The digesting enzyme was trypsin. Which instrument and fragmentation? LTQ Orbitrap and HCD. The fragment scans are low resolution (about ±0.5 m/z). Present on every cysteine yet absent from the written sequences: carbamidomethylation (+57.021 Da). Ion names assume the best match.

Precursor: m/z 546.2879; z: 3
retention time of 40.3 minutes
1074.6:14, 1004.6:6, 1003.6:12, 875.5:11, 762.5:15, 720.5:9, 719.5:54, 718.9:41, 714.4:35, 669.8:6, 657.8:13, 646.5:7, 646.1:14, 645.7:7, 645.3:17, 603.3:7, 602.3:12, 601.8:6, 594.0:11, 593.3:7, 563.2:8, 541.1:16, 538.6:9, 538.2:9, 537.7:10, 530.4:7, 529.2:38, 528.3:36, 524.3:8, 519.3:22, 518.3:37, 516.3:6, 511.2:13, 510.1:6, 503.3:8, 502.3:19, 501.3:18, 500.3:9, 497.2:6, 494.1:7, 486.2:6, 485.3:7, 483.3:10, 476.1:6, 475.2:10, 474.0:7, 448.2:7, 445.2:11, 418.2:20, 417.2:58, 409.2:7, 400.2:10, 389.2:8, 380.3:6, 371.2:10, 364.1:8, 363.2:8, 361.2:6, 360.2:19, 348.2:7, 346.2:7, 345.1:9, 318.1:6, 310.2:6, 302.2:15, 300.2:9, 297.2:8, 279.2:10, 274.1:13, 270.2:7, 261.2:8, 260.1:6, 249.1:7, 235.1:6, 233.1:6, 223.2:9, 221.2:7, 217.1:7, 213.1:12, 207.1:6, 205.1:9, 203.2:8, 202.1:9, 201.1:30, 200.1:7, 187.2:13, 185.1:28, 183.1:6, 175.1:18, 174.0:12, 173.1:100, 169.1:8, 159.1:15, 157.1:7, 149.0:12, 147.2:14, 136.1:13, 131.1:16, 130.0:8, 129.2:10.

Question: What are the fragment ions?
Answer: y1-H2O = 157.1, a2 = 173.1, y1 = 175.1, b2-H2O = 183.1, b2 = 201.1, b3 = 348.2, b4-H2O = 417.2, y3 = 418.2, y8^2 = 502.3, b9^2 = 518.3, y9^2 = 537.7, b5 = 563.2, y5 = 602.3, y11^2 = 645.3, y12^2 = 718.9, y6 or b7 = 762.5, y7 or b8 = 875.5, y8 = 1003.6, y8 M+1 = 1004.6, y9 = 1074.6

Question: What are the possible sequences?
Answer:
#1 TVFSQAQLCALKDR | 0.99

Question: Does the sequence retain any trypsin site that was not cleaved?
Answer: Uncut after K12; total 1.

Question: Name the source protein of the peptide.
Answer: Homeobox protein NANOG (Nanog, Q80Z64), residues 101 to 114; it is shared, with other genes numbering 2.